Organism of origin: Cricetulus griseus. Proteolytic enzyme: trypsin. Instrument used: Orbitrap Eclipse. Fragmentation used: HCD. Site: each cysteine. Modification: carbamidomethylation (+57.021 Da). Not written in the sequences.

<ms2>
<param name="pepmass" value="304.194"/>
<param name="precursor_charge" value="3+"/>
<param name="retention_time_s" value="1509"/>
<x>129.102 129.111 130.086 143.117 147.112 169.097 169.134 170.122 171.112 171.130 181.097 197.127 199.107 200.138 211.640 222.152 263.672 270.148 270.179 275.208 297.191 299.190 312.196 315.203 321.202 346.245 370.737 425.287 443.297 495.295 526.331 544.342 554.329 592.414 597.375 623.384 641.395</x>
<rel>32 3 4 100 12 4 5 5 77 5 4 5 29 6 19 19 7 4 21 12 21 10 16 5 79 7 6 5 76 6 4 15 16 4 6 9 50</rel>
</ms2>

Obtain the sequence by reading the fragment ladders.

Precursor m/z = 304.194, charge = 3+, neutral mass = 909.560 Da.

y ions, from the C-terminus, starting at water plus a proton (19.018):
y1 147.112: +128.094 = K
y2 275.208: +128.096 = K
y3 346.245: +71.037 = A
y4 443.297: +97.052 = P
y5 544.342: +101.045 = T
y6 641.395: +97.053 = P
Subtract the last y ion from the whole peptide (MH+): 269.17 = possibly L/I + R

From a start of one proton (1.007), the b ions read from the N-terminal end:
b2 171.112: +170.105 = possibly A + V, or G + L/I
b3 270.179: +99.067 = V

Reading, N- to C-terminus: [gap 170.105]VPTPAKK (unresolved stretches are given as masses).

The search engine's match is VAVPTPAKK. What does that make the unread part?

VA weighs 170.106, for the gap of 170.105.
The whole peptide comes to 909.565 Da, against 909.560 measured.

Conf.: 0.99
Peak labels: 129.102 is y1-H2O, 130.086 is y1-NH3, 143.117 is a2, 147.112 is y1, 169.097 is internal PA, 169.134 is internal VP-CO, 171.112 is b2, 181.097 is internal PT-H2O, 197.127 is internal VP, 199.107 is internal PT, 200.138 is internal AK, 222.152 is y4++, 263.672 is y5-H2O++, 270.179 is b3, 275.208 is y2, 297.191 is internal PAK, 312.196 is y6-H2O++, 321.202 is y6++, 346.245 is y3, 370.737 is y7++, 425.287 is y4-H2O, 443.297 is y4, 495.295 is internal PTPAK, 526.331 is y5-H2O, 544.342 is y5, 623.384 is y6-H2O, 641.395 is y6